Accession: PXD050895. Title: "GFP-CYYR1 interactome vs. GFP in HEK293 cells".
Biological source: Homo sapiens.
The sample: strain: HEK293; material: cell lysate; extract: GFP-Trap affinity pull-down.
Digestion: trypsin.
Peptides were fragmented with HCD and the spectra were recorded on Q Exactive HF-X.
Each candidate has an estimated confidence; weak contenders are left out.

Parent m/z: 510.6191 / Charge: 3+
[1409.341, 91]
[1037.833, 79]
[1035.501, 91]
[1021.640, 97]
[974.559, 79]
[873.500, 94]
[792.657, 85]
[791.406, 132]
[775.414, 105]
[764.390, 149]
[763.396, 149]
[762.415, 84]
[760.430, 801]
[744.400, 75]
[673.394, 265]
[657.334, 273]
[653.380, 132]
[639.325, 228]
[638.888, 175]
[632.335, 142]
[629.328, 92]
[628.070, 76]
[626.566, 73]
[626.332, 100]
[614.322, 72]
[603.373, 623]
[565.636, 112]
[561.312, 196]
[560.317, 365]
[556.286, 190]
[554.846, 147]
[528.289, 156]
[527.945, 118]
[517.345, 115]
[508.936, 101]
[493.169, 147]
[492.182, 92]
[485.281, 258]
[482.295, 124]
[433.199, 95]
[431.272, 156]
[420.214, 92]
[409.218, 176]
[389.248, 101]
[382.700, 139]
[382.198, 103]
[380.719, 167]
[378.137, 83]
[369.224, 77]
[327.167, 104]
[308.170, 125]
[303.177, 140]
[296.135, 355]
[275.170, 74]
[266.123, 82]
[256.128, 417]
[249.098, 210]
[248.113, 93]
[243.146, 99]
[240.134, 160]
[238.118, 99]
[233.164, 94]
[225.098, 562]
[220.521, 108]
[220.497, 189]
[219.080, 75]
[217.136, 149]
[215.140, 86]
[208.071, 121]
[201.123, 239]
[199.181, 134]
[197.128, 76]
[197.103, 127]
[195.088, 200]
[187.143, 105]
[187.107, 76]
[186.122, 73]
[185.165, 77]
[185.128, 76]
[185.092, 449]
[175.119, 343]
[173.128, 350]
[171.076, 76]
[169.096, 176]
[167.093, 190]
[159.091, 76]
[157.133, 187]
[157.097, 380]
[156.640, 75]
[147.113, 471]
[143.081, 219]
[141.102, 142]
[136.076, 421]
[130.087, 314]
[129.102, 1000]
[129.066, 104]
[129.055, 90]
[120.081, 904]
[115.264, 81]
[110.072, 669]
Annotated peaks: 147.113: y1+, 431.272: y3+, 560.317: y4+, 673.394: y5+, 760.430: y6+, 380.719: y6++, 974.559: y8+, 561.312: y9++, 653.380: y11++, 225.098: b2+, 296.135: b3+, 409.218: b4+, 556.286: b5+, 657.334: b6+, 614.322: b11++, 129.102: y1-H2O+, 130.087: y1-NH3+, 639.325: b6-H2O+, 197.103: a2+, 528.289: a5+, 110.072: Imm-H, 120.081: Imm-F
Ranking:
1. SHAIFTISLEQRK: 70%
2. SHAIFTISIEQRK: 25%
I/L variants: identical fragment masses.